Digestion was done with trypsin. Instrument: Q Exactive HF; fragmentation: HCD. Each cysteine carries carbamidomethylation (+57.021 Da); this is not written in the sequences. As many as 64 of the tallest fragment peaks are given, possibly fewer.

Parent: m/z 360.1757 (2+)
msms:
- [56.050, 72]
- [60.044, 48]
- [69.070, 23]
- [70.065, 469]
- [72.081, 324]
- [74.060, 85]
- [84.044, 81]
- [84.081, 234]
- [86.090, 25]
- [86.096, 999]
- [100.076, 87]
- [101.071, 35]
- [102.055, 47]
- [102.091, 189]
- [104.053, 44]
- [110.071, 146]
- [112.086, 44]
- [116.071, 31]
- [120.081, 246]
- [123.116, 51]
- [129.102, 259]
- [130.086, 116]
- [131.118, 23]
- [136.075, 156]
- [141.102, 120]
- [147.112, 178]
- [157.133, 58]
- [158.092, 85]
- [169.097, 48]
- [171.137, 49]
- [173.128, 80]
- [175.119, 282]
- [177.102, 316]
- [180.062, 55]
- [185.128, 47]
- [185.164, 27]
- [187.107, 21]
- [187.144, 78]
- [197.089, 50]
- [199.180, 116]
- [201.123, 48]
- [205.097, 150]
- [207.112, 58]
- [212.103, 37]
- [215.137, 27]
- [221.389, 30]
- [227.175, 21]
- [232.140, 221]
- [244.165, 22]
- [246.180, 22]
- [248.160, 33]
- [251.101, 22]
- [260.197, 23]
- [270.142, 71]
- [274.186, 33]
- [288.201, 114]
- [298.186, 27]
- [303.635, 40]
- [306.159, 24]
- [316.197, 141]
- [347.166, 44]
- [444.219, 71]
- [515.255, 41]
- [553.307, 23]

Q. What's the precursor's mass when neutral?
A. The value is 718.337 Da, the product of (m/z − 1.00728) and 2.

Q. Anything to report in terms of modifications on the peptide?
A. No, none to report.

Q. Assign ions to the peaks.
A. imm P 70.065 | imm R-NH3 112.086 | imm F 120.081 | y1-NH3 158.092 | y1 175.119 | a2 177.102 | b2 205.097 | y2 232.140 | y3 347.166 | y4 444.219 | y5 515.255

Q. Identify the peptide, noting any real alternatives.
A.
#1 GFAPDGR (secure, 99%)

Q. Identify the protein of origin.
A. Gem-associated protein 7 (GEMIN7, Q9H840, Homo sapiens), residues 24 to 30.